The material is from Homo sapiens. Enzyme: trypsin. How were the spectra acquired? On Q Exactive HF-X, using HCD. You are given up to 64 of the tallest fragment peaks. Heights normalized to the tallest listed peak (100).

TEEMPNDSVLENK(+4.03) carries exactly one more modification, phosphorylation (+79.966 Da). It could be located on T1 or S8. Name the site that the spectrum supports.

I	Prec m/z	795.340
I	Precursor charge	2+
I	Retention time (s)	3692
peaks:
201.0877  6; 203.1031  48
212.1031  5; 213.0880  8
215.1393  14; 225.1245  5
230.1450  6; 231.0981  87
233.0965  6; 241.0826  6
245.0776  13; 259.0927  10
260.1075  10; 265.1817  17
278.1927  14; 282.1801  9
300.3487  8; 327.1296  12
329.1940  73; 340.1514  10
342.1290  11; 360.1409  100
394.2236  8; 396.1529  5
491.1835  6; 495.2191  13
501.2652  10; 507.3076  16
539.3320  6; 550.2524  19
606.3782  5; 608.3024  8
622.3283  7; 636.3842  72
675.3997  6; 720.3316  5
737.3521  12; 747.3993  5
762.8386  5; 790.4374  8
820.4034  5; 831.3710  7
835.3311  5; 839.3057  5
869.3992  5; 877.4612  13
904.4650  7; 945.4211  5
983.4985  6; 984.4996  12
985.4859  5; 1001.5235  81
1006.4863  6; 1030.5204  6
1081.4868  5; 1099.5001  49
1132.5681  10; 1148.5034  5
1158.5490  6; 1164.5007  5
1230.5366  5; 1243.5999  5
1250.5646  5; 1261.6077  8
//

The observation of b2 at 231.0981, b3 at 360.1409 and y9 at 1099.5001 is consistent with S8 and inconsistent with T1. It sits on S8: TEEMPNDS(+79.97)VLENK(+4.03).

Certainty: very strong, 99%
Fragment assignments:
m/z 360.14: b3
m/z 231.10: b2
m/z 1001.52: y9-H3PO4
m/z 1099.50: y9
m/z 203.10: a2
m/z 550.25: y9^2+
m/z 265.18: y2
m/z 507.31: y4
m/z 327.13: int PND
m/z 342.13: b3-H2O
m/z 259.09: int EE
m/z 501.27: y9-H3PO4^2+
m/z 1132.57: y10-H3PO4
m/z 213.09: b2-H2O
m/z 394.22: y3
m/z 1261.61: y11-H3PO4
m/z 904.47: y8-H3PO4
m/z 675.40: y6-H3PO4
m/z 491.18: b4
m/z 241.08: int EE-H2O
m/z 606.38: y5
m/z 212.10: int PN
m/z 1230.54: y10
m/z 1081.49: y9-H2O